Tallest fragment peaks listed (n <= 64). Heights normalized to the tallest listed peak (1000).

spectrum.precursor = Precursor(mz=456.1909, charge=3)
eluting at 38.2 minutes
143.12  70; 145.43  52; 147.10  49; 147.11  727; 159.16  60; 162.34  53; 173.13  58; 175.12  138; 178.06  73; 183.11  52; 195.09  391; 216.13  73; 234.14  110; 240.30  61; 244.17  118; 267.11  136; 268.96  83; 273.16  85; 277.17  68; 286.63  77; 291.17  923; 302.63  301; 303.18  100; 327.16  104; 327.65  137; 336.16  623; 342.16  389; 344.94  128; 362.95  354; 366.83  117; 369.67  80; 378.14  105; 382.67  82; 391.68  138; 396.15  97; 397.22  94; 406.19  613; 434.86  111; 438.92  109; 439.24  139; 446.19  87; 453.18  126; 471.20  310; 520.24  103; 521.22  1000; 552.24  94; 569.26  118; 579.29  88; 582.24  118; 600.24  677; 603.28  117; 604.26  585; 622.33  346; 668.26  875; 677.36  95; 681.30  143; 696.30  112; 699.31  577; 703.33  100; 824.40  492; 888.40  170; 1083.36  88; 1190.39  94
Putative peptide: FGHEEVM[Oxidation]DDGSK, 99%
PTMs: oxidation on M7 | Elemental formula: C56H83N15O23S | Error: +0.1 ppm | Share of listed intensity explained: 49% | Measured neutral mass: 1365.551 Da | Stretches of unproven order: F1-H3
Peak annotations: 147.11 -> y1, 195.09 -> y4-NH3^2, 216.13 -> y2-H2O, 234.14 -> y2, 267.11 -> internal-HE, 273.16 -> y3-H2O, 291.17 -> y3, 342.16 -> b3, 378.14 -> internal-HEE-H2O, 396.15 -> internal-HEE, 406.19 -> y4, 434.86 -> prec-CH4SO^3, 453.18 -> internal-GHEE, 471.20 -> b4, 521.22 -> y5, 600.24 -> b5, 681.30 -> b6-H2O, 699.31 -> b6, 703.33 -> y7-CH4SO

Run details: For digestion, trypsin was used. Fragmentation | HCD.